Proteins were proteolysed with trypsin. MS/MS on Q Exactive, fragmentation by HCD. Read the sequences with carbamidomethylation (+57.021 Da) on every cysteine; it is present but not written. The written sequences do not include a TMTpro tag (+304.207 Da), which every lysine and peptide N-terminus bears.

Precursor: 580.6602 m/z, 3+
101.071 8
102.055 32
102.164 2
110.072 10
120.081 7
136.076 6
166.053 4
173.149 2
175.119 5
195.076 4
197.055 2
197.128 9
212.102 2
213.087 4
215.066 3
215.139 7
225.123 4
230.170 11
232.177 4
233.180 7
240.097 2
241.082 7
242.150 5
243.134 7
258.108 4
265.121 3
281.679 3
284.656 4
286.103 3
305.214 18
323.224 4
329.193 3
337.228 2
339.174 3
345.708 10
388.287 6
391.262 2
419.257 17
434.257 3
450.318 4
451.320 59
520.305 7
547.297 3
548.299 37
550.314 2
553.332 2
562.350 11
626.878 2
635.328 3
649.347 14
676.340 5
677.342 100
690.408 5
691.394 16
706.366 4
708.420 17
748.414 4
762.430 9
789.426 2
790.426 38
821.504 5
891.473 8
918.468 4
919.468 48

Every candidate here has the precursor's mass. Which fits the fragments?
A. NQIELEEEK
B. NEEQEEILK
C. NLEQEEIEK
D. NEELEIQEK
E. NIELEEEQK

Answer: D (NEELEIQEK). Matching the b and y ions to the spectrum gives 2 for A, 4 for B, 3 for C, 8 for D and 3 for E.

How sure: firm
Annotation:
451.320 → y(1)
708.420 → y(3)
821.504 → y(4)
419.257 → b(1)
548.299 → b(2)
677.342 → b(3)
790.426 → b(4)
919.468 → b(5)
562.350 → y(2)-H2O
281.679 → y(2)-H2O++
690.408 → y(3)-H2O
691.394 → y(3)-NH3
345.708 → y(3)-H2O++
391.262 → a(1)
520.305 → a(2)
649.347 → a(3)
762.430 → a(4)
891.473 → a(5)
215.139 → EL-CO internal
225.123 → EL-H2O internal
240.097 → QE-H2O internal
242.150 → IQ internal
243.134 → EL internal
258.108 → QE internal
101.071 → imm(Q)
102.055 → imm(E)
305.214 → whole tag